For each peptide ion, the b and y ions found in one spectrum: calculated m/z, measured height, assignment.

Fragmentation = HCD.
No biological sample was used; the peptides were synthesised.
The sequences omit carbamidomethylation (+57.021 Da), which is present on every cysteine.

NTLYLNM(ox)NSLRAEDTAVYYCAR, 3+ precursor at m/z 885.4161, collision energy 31
175.119 58 y1
216.098 100 b2
329.182 54 b3
492.245 17 b4
569.250 18 y4
732.313 33 y5
737.841 22 y12++
831.382 19 y6
837.899 20 y14++
894.920 23 y15++
968.438 19 y16++
1003.467 40 y8
1025.459 39 y17++
1082.001 59 y18++
1118.494 33 y9
1163.533 48 y19++
1220.075 22 y20++

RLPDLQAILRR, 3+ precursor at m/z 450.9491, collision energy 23
175.119 9 y1
279.198 2 y4++
298.182 3 b5++
331.220 1 y2
362.211 6 b6++
378.746 2 y6++
397.730 4 b7++
435.288 100 y7++
444.304 5 y3
454.272 2 b8++
482.272 48 b4
541.327 7 y9++
557.388 4 y4
588.864 24 b10++
595.356 6 b5
597.870 11 y10++
628.425 5 y5
723.415 3 b6
794.452 4 b7

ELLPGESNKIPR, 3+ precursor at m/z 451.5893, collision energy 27
175.119 2 y1
193.132 1 y3++
243.134 7 b2
272.172 6 y2
314.200 1 y5++
356.218 1 b3
357.716 1 y6++
422.238 1 y7++
450.749 10 y8++
484.756 1 b9++
499.275 100 y9++
555.817 14 y10++
612.359 1 y11++
627.394 1 y5
714.426 3 y6
843.468 1 y7
900.490 3 y8
997.543 1 y9

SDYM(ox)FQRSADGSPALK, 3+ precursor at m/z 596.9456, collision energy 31
147.113 26 y1
203.066 25 b2
260.197 20 y2
366.130 21 b3
428.287 23 y4
501.272 24 y10++
513.165 8 b4
515.319 4 y5
565.302 28 y11++
572.340 27 y6
638.836 100 y12++
687.367 27 y7
712.354 53 y13++
758.404 8 y8
793.885 36 y14++
845.436 11 y9
851.399 7 y15++

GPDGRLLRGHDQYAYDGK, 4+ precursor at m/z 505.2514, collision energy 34
147.113 86 y1
155.081 10 b2
204.134 100 y2
241.616 2 y4++
270.108 5 b3
319.161 41 y3
353.865 5 b10+++
355.203 4 b7++
358.666 5 y6++
392.207 17 b11+++
433.254 9 b8++
434.894 26 b12+++
461.764 7 b9++
482.225 56 y4
483.231 13 b5
512.927 4 b14+++
530.294 64 b10++
553.262 55 y5
583.632 4 y15+++
587.807 87 b11++
621.975 9 y16+++
651.837 63 b12++
716.325 28 y6
733.368 16 b13++
768.887 13 b14++

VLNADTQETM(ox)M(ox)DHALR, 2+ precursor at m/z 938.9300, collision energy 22
175.119 31 y1
288.203 14 y2
327.203 9 b3
359.240 27 y3
398.240 11 b4
496.299 21 y4
513.267 27 b5
682.800 49 y11++
740.314 23 y12++
742.373 14 b7
758.361 9 y6
775.832 36 y13++
832.854 100 y14++
871.416 25 b8
889.396 16 y15++
905.397 17 y7
1006.444 31 y8
1135.487 27 y9
1263.546 26 y10
1364.593 30 y11
1381.561 12 b12
1479.620 21 y12
1518.620 26 b13
1702.741 26 b15